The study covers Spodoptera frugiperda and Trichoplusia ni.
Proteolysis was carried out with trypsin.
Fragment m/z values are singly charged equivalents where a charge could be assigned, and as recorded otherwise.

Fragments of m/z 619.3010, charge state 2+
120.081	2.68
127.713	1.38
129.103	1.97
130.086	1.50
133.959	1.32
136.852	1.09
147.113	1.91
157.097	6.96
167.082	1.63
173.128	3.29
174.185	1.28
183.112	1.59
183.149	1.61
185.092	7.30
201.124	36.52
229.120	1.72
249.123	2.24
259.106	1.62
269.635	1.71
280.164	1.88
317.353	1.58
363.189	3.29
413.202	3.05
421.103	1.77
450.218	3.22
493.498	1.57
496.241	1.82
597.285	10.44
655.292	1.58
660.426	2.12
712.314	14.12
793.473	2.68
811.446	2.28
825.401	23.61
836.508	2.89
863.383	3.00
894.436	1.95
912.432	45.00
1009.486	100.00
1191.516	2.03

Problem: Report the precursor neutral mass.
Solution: The neutral mass is 1236.587 Da, from (m/z − 1.00728) × 2.

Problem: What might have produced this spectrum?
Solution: DLPSLDFSTDK - almost certain, 99%

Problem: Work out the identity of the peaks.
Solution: immonium F at 120.081, y1-H2O at 129.103, y1-NH3 at 130.086, y1 at 147.113, PS-CO internal at 157.097, PS-H2O internal at 167.082, PS internal at 185.092, a2 at 201.124, b2 at 229.120, y3 at 363.189, b4 at 413.202, y4 at 450.218, y9-H2O++ at 496.241, y5 at 597.285, y6 at 712.314, y7 at 825.401, y8 at 912.432, y9 at 1009.486

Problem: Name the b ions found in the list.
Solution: b2 and b4.

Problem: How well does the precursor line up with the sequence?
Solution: Error in ppm: 0.0 (calculated m/z 619.3010).

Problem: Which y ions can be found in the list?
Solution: y1, y3, y4, y5, y6, y7, y8 and y9.